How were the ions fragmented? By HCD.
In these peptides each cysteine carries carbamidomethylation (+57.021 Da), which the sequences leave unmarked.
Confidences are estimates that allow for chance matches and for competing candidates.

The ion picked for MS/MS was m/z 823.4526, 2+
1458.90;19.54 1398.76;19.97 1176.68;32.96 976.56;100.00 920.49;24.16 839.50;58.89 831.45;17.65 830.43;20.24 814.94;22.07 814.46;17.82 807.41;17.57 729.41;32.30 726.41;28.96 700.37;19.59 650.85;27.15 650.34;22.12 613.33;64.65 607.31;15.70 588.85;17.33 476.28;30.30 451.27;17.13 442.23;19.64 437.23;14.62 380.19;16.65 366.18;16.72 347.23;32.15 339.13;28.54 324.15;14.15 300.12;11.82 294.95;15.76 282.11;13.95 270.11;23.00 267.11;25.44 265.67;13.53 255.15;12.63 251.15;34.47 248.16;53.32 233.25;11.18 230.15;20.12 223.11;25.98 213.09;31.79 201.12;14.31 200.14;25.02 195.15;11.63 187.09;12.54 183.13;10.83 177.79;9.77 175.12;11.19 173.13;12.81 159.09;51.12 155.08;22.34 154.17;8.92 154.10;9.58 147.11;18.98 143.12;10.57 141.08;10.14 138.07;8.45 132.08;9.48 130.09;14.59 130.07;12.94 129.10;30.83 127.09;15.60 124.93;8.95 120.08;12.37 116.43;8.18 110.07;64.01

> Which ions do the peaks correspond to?
147.11 y1 +K
248.16 y2 +T
347.23 y3 +V
476.28 y4 +E
613.33 y5 +H
726.41 y6 +I
839.50 y7 +L
976.56 y8 +H
1176.68 y10 +TV
588.85 y10^2
155.08 b2 +GP
270.11 b3 +D
807.41 b8
920.49 b9 +L
650.34 b12^2 +IHE
1398.76 b13 +V
129.10 y1-H2O
130.09 y1-NH3
230.15 y2-H2O
339.13 b4-H2O
127.09 a2
814.94 precursor-NH3^2
173.13 int(SL-CO)
201.12 int(SL)
213.09 int(PD)
251.15 int(HL)
267.11 int(HE)
380.19 int(IHE)
451.27 int(LTVH)
110.07 immonium H
650.85 b12^2 isotope

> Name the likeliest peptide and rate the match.
* GPDSLTVHLIHEVTK | 99%